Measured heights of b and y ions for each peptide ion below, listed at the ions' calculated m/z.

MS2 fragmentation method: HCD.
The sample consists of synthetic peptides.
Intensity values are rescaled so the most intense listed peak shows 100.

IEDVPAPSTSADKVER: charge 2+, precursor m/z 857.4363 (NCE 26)
m/z 175.12 | rel 2 | assignment y1
m/z 243.13 | rel 7 | assignment b2
m/z 358.16 | rel 46 | assignment b3
m/z 457.23 | rel 21 | assignment b4
m/z 531.32 | rel 6 | assignment y4
m/z 545.28 | rel 20 | assignment y10^2+
m/z 554.28 | rel 2 | assignment b5
m/z 580.80 | rel 2 | assignment y11^2+
m/z 625.32 | rel 7 | assignment b6
m/z 629.33 | rel 100 | assignment y12^2+
m/z 678.86 | rel 19 | assignment y13^2+
m/z 736.37 | rel 9 | assignment y14^2+
m/z 800.89 | rel 2 | assignment y15^2+
m/z 804.42 | rel 1 | assignment y7
m/z 992.50 | rel 2 | assignment y9
m/z 1068.52 | rel 2 | assignment b11
m/z 1089.55 | rel 32 | assignment y10
m/z 1160.59 | rel 8 | assignment y11
m/z 1257.64 | rel 80 | assignment y12

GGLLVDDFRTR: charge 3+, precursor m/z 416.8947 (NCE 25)
m/z 115.05 | rel 2 | assignment b2
m/z 175.12 | rel 1 | assignment y1
m/z 216.64 | rel 1 | assignment y3^2+
m/z 228.13 | rel 14 | assignment b3
m/z 276.17 | rel 1 | assignment y2
m/z 290.17 | rel 20 | assignment y4^2+
m/z 341.22 | rel 2 | assignment b4
m/z 347.69 | rel 11 | assignment y5^2+
m/z 405.20 | rel 13 | assignment y6^2+
m/z 432.27 | rel 1 | assignment y3
m/z 440.29 | rel 1 | assignment b5
m/z 454.73 | rel 82 | assignment y7^2+
m/z 511.27 | rel 100 | assignment y8^2+
m/z 555.31 | rel 1 | assignment b6
m/z 567.82 | rel 9 | assignment y9^2+
m/z 579.34 | rel 1 | assignment y4
m/z 596.33 | rel 1 | assignment y10^2+
m/z 694.36 | rel 1 | assignment y5
m/z 809.39 | rel 1 | assignment y6
m/z 908.46 | rel 1 | assignment y7

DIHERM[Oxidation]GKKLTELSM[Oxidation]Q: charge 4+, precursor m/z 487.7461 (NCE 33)
m/z 147.08 | rel 100 | assignment y1
m/z 229.12 | rel 13 | assignment b2
m/z 294.11 | rel 4 | assignment y2
m/z 326.16 | rel 7 | assignment b5^2+
m/z 366.18 | rel 21 | assignment b3
m/z 371.19 | rel 3 | assignment b9^3+
m/z 381.14 | rel 1 | assignment y3
m/z 399.68 | rel 2 | assignment b6^2+
m/z 408.89 | rel 6 | assignment b10^3+
m/z 442.57 | rel 3 | assignment b11^3+
m/z 483.25 | rel 4 | assignment y8^2+
m/z 485.59 | rel 11 | assignment b12^3+
m/z 492.24 | rel 7 | assignment b8^2+
m/z 495.22 | rel 6 | assignment b4
m/z 523.28 | rel 26 | assignment b13^3+
m/z 552.29 | rel 50 | assignment b14^3+
m/z 556.29 | rel 7 | assignment b9^2+
m/z 601.30 | rel 8 | assignment b15^3+
m/z 612.83 | rel 5 | assignment b10^2+
m/z 651.32 | rel 2 | assignment b5
m/z 663.35 | rel 3 | assignment b11^2+
m/z 727.87 | rel 15 | assignment b12^2+
m/z 784.42 | rel 15 | assignment b13^2+
m/z 827.93 | rel 12 | assignment b14^2+

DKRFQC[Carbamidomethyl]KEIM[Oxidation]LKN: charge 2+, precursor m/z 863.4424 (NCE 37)
m/z 133.06 | rel 15 | assignment y1
m/z 244.13 | rel 42 | assignment b2
m/z 261.16 | rel 100 | assignment y2
m/z 374.24 | rel 21 | assignment y3
m/z 400.23 | rel 28 | assignment b3
m/z 482.25 | rel 48 | assignment b7^2+
m/z 521.28 | rel 18 | assignment y4
m/z 546.77 | rel 49 | assignment b8^2+
m/z 603.31 | rel 45 | assignment b9^2+
m/z 675.36 | rel 30 | assignment b5
m/z 676.83 | rel 32 | assignment b10^2+
m/z 797.42 | rel 20 | assignment b12^2+
m/z 963.48 | rel 45 | assignment b7
m/z 1092.53 | rel 81 | assignment b8
m/z 1205.61 | rel 30 | assignment b9

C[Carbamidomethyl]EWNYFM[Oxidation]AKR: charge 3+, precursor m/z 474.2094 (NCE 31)
m/z 175.12 | rel 100 | assignment y1
m/z 290.08 | rel 53 | assignment b2
m/z 334.68 | rel 12 | assignment y5^2+
m/z 374.25 | rel 34 | assignment y3
m/z 416.21 | rel 10 | assignment y6^2+
m/z 473.23 | rel 38 | assignment y7^2+
m/z 476.16 | rel 8 | assignment b3
m/z 521.29 | rel 48 | assignment y4
m/z 566.27 | rel 28 | assignment y8^2+
m/z 590.20 | rel 10 | assignment b4
m/z 668.35 | rel 52 | assignment y5
m/z 831.42 | rel 34 | assignment y6
m/z 945.46 | rel 38 | assignment y7

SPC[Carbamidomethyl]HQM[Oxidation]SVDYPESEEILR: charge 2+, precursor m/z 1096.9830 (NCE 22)
m/z 175.12 | rel 19 | assignment y1
m/z 288.20 | rel 8 | assignment y2
m/z 401.29 | rel 10 | assignment y3
m/z 482.18 | rel 20 | assignment b4
m/z 610.24 | rel 21 | assignment b5
m/z 746.40 | rel 18 | assignment y6
m/z 757.28 | rel 14 | assignment b6
m/z 844.31 | rel 9 | assignment b7
m/z 924.93 | rel 67 | assignment y15^2+
m/z 943.38 | rel 23 | assignment b8
m/z 972.50 | rel 70 | assignment y8
m/z 1004.94 | rel 93 | assignment y16^2+
m/z 1053.47 | rel 8 | assignment y17^2+
m/z 1058.40 | rel 71 | assignment b9
m/z 1135.56 | rel 100 | assignment y9
m/z 1221.47 | rel 38 | assignment b10
m/z 1250.59 | rel 33 | assignment y10
m/z 1349.66 | rel 9 | assignment y11
m/z 1436.69 | rel 14 | assignment y12
m/z 1534.59 | rel 6 | assignment b13
m/z 1583.73 | rel 9 | assignment y13
m/z 1663.64 | rel 6 | assignment b14
m/z 1711.78 | rel 13 | assignment y14

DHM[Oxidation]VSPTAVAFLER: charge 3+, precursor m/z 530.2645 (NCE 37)
m/z 175.12 | rel 33 | assignment y1
m/z 209.13 | rel 1 | assignment y3^2+
m/z 253.09 | rel 23 | assignment b2
m/z 282.66 | rel 3 | assignment y4^2+
m/z 293.62 | rel 10 | assignment b5^2+
m/z 304.16 | rel 12 | assignment y2
m/z 318.18 | rel 3 | assignment y5^2+
m/z 342.14 | rel 2 | assignment b6^2+
m/z 392.67 | rel 3 | assignment b7^2+
m/z 400.13 | rel 26 | assignment b3
m/z 417.25 | rel 32 | assignment y3
m/z 428.19 | rel 5 | assignment b8^2+
m/z 477.72 | rel 1 | assignment b9^2+
m/z 499.20 | rel 27 | assignment b4
m/z 564.31 | rel 71 | assignment y4
m/z 586.23 | rel 37 | assignment b5
m/z 635.35 | rel 100 | assignment y5
m/z 683.28 | rel 1 | assignment b6
m/z 734.42 | rel 26 | assignment y6
m/z 784.33 | rel 6 | assignment b7
m/z 805.46 | rel 15 | assignment y7
m/z 855.37 | rel 16 | assignment b8
m/z 906.50 | rel 4 | assignment y8
m/z 954.43 | rel 1 | assignment b9
m/z 1003.56 | rel 2 | assignment y9
m/z 1025.47 | rel 1 | assignment b10

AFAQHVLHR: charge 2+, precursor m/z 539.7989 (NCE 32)
m/z 175.12 | rel 54 | assignment y1
m/z 219.11 | rel 63 | assignment b2
m/z 290.15 | rel 21 | assignment b3
m/z 312.18 | rel 33 | assignment y2
m/z 331.20 | rel 36 | assignment y5^2+
m/z 395.23 | rel 13 | assignment y6^2+
m/z 418.21 | rel 5 | assignment b4
m/z 425.26 | rel 58 | assignment y3
m/z 430.75 | rel 78 | assignment y7^2+
m/z 452.74 | rel 1 | assignment b8^2+
m/z 504.28 | rel 43 | assignment y8^2+
m/z 524.33 | rel 62 | assignment y4
m/z 555.27 | rel 20 | assignment b5
m/z 654.34 | rel 24 | assignment b6
m/z 661.39 | rel 100 | assignment y5
m/z 767.42 | rel 13 | assignment b7
m/z 789.45 | rel 34 | assignment y6
m/z 860.48 | rel 60 | assignment y7
m/z 904.48 | rel 9 | assignment b8
m/z 1007.55 | rel 2 | assignment y8

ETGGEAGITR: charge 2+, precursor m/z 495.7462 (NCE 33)
m/z 175.12 | rel 39 | assignment y1
m/z 231.10 | rel 4 | assignment b2
m/z 276.17 | rel 23 | assignment y2
m/z 345.14 | rel 5 | assignment b4
m/z 389.25 | rel 12 | assignment y3
m/z 446.27 | rel 79 | assignment y4
m/z 517.31 | rel 100 | assignment y5
m/z 646.35 | rel 20 | assignment y6
m/z 703.37 | rel 23 | assignment y7
m/z 760.39 | rel 88 | assignment y8
m/z 861.44 | rel 8 | assignment y9

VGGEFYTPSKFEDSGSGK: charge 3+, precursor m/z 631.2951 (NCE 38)
m/z 147.11 | rel 21 | assignment y1
m/z 157.10 | rel 68 | assignment b2
m/z 204.13 | rel 38 | assignment y2
m/z 214.12 | rel 38 | assignment b3
m/z 291.17 | rel 25 | assignment y3
m/z 343.16 | rel 12 | assignment b4
m/z 348.19 | rel 20 | assignment y4
m/z 435.22 | rel 74 | assignment y5
m/z 477.73 | rel 12 | assignment y9^2+
m/z 490.23 | rel 2 | assignment b5
m/z 521.25 | rel 13 | assignment y10^2+
m/z 550.25 | rel 39 | assignment y6
m/z 569.77 | rel 57 | assignment y11^2+
m/z 620.30 | rel 27 | assignment y12^2+
m/z 679.29 | rel 39 | assignment y7
m/z 701.83 | rel 4 | assignment y13^2+
m/z 775.36 | rel 6 | assignment y14^2+
m/z 826.36 | rel 66 | assignment y8
m/z 868.39 | rel 3 | assignment y16^2+
m/z 896.90 | rel 6 | assignment y17^2+
m/z 954.45 | rel 19 | assignment y9
m/z 1041.48 | rel 23 | assignment y10
m/z 1138.54 | rel 100 | assignment y11
m/z 1239.59 | rel 28 | assignment y12
m/z 1402.65 | rel 9 | assignment y13

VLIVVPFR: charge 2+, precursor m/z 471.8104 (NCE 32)
m/z 175.12 | rel 8 | assignment y1
m/z 213.16 | rel 70 | assignment b2
m/z 259.66 | rel 2 | assignment y4^2+
m/z 322.19 | rel 1 | assignment y2
m/z 326.24 | rel 13 | assignment b3
m/z 365.73 | rel 1 | assignment y6^2+
m/z 419.24 | rel 35 | assignment y3
m/z 425.31 | rel 3 | assignment b4
m/z 518.31 | rel 48 | assignment y4
m/z 617.38 | rel 88 | assignment y5
m/z 730.46 | rel 100 | assignment y6
m/z 843.55 | rel 10 | assignment y7

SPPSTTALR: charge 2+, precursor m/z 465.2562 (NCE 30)
m/z 175.12 | rel 3 | assignment y1
m/z 185.09 | rel 22 | assignment b2
m/z 282.14 | rel 1 | assignment b3
m/z 288.20 | rel 1 | assignment y2
m/z 359.24 | rel 1 | assignment y3
m/z 369.18 | rel 1 | assignment b4
m/z 373.21 | rel 11 | assignment y7^2+
m/z 421.74 | rel 27 | assignment y8^2+
m/z 460.29 | rel 2 | assignment y4
m/z 561.34 | rel 5 | assignment y5
m/z 648.37 | rel 14 | assignment y6
m/z 745.42 | rel 100 | assignment y7
m/z 842.47 | rel 1 | assignment y8

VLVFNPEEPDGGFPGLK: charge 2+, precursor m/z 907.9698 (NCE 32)
m/z 147.11 | rel 4 | assignment y1
m/z 213.16 | rel 100 | assignment b2
m/z 260.20 | rel 2 | assignment y2
m/z 312.23 | rel 40 | assignment b3
m/z 317.22 | rel 4 | assignment y3
m/z 414.27 | rel 69 | assignment y4
m/z 444.23 | rel 3 | assignment y9^2+
m/z 459.30 | rel 5 | assignment b4
m/z 561.34 | rel 8 | assignment y5
m/z 573.34 | rel 6 | assignment b5
m/z 618.36 | rel 4 | assignment y6
m/z 621.80 | rel 21 | assignment y12^2+
m/z 675.38 | rel 29 | assignment y7
m/z 678.83 | rel 3 | assignment y13^2+
m/z 790.41 | rel 4 | assignment y8
m/z 799.43 | rel 1 | assignment b7
m/z 887.46 | rel 74 | assignment y9
m/z 928.48 | rel 1 | assignment b8
m/z 1016.50 | rel 14 | assignment y10
m/z 1145.55 | rel 9 | assignment y11
m/z 1242.60 | rel 81 | assignment y12
m/z 1356.64 | rel 16 | assignment y13
m/z 1503.71 | rel 10 | assignment y14
m/z 1602.78 | rel 2 | assignment y15

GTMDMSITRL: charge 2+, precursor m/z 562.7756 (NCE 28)
m/z 132.10 | rel 2 | assignment y1
m/z 159.08 | rel 18 | assignment b2
m/z 288.20 | rel 9 | assignment y2
m/z 290.12 | rel 3 | assignment b3
m/z 360.71 | rel 3 | assignment y6^2+
m/z 389.25 | rel 29 | assignment y3
m/z 405.14 | rel 18 | assignment b4
m/z 483.74 | rel 8 | assignment y8^2+
m/z 497.23 | rel 2 | assignment b9^2+
m/z 502.33 | rel 31 | assignment y4
m/z 534.26 | rel 1 | assignment y9^2+
m/z 536.18 | rel 5 | assignment b5
m/z 589.37 | rel 99 | assignment y5
m/z 623.22 | rel 2 | assignment b6
m/z 720.41 | rel 71 | assignment y6
m/z 736.30 | rel 1 | assignment b7
m/z 835.43 | rel 100 | assignment y7
m/z 966.47 | rel 38 | assignment y8
m/z 993.45 | rel 1 | assignment b9